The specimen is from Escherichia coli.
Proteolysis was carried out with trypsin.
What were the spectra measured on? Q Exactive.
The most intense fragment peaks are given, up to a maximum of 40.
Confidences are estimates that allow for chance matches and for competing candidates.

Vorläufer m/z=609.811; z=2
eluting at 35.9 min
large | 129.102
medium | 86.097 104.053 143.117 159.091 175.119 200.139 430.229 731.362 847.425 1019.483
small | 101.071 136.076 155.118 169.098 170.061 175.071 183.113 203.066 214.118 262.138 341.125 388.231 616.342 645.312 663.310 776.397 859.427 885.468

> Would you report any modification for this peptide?
No modification to report.

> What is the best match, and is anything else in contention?
AKGDALEMLDR, probability 99%

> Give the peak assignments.
175.119 = y1, 663.310 = y5, 776.397 = y6, 1019.483 = y9, 200.139 = b2, 183.113 = b2-NH3, 86.097 = immonium L/I, 104.053 = immonium M

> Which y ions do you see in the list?
y1, y5, y6 and y9.